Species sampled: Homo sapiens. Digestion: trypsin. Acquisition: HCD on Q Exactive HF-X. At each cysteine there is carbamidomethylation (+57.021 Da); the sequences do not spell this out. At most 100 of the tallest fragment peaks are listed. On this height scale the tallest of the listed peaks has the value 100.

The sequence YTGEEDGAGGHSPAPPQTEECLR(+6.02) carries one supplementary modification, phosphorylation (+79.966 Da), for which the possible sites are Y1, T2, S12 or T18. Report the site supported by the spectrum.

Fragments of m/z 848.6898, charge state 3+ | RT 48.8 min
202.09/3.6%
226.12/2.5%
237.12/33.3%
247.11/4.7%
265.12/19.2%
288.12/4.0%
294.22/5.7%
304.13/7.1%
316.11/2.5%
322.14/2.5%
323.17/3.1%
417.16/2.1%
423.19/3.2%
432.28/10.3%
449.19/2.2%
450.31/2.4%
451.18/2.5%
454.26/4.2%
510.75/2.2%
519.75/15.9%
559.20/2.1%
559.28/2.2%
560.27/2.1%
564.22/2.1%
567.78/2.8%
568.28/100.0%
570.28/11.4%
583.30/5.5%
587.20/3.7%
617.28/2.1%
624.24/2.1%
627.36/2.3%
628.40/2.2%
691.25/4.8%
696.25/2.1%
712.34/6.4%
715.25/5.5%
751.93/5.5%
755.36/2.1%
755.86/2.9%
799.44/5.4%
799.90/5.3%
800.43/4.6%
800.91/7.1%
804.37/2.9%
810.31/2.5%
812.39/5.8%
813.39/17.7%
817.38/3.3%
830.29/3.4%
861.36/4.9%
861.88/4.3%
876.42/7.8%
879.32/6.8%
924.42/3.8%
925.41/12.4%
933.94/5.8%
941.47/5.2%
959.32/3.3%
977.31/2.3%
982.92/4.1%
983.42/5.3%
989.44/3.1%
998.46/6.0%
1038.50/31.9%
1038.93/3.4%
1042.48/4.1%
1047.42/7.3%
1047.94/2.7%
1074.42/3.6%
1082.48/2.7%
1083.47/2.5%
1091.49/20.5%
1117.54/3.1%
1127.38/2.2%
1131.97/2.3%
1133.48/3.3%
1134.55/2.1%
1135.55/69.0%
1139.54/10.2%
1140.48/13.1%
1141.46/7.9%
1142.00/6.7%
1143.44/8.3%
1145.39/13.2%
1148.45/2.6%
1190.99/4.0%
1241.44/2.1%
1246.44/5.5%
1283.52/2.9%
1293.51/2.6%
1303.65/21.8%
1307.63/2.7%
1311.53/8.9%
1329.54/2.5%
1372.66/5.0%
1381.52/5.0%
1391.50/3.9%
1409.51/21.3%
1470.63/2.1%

The site is S12, and the peptide is written YTGEEDGAGGHS(+79.97)PAPPQTEECLR(+6.02). The evidence from y9²⁺ at 568.28, y8 at 1038.50 and y9 at 1135.55 fits S12 and not T18. S12, not T2, is consistent with b2 at 265.12, y17²⁺ at 925.41 and y21²⁺ at 1140.48. Ion evidence (b2 at 265.12, y17²⁺ at 925.41 and y21²⁺ at 1140.48) fits S12, not Y1.

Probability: 99%
Peak labels:
294.22  y2
454.26  y3
583.30  y4
712.34  y5
813.39  y6
1038.50  y8
519.75  y8²⁺
1135.55  y9
568.28  y9²⁺
1303.65  y11
1470.63  y12
804.37  y13²⁺
925.41  y17²⁺
982.92  y18²⁺
1140.48  y21²⁺
1190.99  y22²⁺
265.12  b2
322.14  b3
451.18  b4
1074.42  b11
1409.51  b14
924.42  y7-NH3
510.75  y8-H2O²⁺
1117.54  y9-H2O
559.28  y9-H2O²⁺
1372.66  y12-H3PO4
812.39  y15-H3PO4²⁺
876.42  y17-H3PO4²⁺
933.94  y18-H3PO4²⁺
998.46  y19-H3PO4²⁺
1038.93  y19-NH3²⁺
1091.49  y21-H3PO4²⁺
1131.97  y21-NH3²⁺
1142.00  y22-H3PO4²⁺
247.11  b2-H2O
304.13  b3-H2O
1143.44  b12-H3PO4
1311.53  b14-H3PO4
1391.50  b14-H2O
696.25  b14-H2O²⁺
1133.48  b22-H3PO4²⁺
237.12  a2
423.19  a4
1381.52  a14
226.12  int(PQ)
288.12  int(TGE)
316.11  int(GEE)
323.17  int(PPQ)
417.16  int(TGEE)
983.42  y18²⁺ M+1